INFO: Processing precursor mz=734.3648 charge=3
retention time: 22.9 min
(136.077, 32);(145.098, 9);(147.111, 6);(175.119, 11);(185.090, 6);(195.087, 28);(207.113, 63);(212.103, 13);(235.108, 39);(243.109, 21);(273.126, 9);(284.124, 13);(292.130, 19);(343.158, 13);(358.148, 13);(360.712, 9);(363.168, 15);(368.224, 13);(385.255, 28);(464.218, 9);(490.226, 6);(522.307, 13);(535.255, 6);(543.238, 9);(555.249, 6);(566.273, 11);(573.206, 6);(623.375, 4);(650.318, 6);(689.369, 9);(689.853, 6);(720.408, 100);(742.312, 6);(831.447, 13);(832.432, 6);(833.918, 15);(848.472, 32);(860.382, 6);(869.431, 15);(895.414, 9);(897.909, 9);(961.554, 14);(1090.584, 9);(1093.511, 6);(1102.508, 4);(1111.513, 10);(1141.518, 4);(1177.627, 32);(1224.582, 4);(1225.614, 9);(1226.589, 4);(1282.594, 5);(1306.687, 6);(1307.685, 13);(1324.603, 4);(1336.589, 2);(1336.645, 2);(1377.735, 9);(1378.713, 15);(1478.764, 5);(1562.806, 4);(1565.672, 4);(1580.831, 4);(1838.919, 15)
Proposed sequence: AYQTASTTAESELQPTHPIR
Conf.: very strong, 99%
PTMs: none; Formula: C94H149N27O34; Share of listed intensity explained: 65%; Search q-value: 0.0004; Species: Cicer arietinum; Observed mass: 2200.073 Da; Order not shown by the fragments: A1-Y2, S6-T7, P18-I19
Fragment assignments:
- Imm-Y, 136.08
- y1, 175.12
- a2, 207.11
- b2, 235.11
- int. YQ, 292.13
- y6²⁺, 360.71
- b3, 363.17
- y3-NH3, 368.22
- y3, 385.26
- b4, 464.22
- y4, 522.31
- b5, 535.26
- y5, 623.38
- y12²⁺, 689.37
- y6, 720.41
- y7-NH3, 831.45
- y15²⁺, 833.92
- y7, 848.47
- y16²⁺, 869.43
- b9, 895.41
- y8, 961.55
- y9, 1090.58
- y10, 1177.63
- y11, 1306.69
- b13-NH3, 1336.59
- y12, 1377.74
- y13, 1478.76
- y14-NH3, 1562.81
- y17, 1838.92

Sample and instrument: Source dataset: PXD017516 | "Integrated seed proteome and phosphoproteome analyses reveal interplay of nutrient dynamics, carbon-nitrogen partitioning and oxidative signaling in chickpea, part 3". Organism: Cicer arietinum. Protein cleavage by trypsin. Mass spectrometer used: TripleTOF 6600.